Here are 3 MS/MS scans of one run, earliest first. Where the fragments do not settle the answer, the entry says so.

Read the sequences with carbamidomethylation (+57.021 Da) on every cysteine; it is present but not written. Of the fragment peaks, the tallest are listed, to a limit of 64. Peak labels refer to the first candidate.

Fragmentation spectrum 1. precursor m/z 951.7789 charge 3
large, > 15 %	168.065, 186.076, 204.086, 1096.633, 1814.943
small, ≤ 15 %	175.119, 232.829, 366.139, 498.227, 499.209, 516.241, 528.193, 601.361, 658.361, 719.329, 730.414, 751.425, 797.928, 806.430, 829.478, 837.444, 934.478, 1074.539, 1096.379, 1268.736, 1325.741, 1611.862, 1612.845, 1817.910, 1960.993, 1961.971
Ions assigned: no assignments
Potential peptides: unassigned
Measured neutral mass: 2852.315 Da

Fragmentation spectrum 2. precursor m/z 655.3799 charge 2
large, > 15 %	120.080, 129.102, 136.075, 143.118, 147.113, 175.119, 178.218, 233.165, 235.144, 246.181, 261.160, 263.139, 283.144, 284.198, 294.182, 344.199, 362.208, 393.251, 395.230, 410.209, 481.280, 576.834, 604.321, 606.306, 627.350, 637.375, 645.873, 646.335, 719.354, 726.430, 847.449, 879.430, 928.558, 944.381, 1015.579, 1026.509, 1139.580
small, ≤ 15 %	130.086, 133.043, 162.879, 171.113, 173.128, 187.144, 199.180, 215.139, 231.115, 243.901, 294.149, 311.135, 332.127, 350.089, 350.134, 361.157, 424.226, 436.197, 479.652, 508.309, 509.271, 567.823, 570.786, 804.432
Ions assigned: no assignments
Potential peptides: no reliable match
Measured neutral mass: 1308.745 Da

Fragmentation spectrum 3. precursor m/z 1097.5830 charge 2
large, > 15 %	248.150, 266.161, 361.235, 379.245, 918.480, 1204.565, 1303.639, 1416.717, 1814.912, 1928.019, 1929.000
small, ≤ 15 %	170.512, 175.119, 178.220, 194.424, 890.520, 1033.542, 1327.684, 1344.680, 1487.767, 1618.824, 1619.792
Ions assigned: no assignments
Potential peptides: none found
Measured neutral mass: 2193.151 Da
Some peaks fit a peptide that may have been co-isolated: HKIPVMALVGNDAGWTQISR/2 at m/z 1097.08, with 175.119 -> y1, 266.161 -> b2, 379.245 -> b3, 918.480 -> y8, 1204.565 -> y11, 1303.639 -> y12, 1416.717 -> y13, 1487.767 -> y14, 1814.912 -> y17

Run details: Source organism: Homo sapiens. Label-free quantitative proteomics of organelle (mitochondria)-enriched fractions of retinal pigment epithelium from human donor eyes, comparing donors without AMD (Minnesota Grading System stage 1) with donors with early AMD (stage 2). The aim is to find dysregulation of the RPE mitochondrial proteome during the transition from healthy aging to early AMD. Experimental condition: material: retinal pigment epithelium, organelle-enriched fraction; clinical group: no AMD (Minnesota Grading System stage 1). The proteins were cleaved with trypsin. Measured on Orbitrap Fusion Lumos.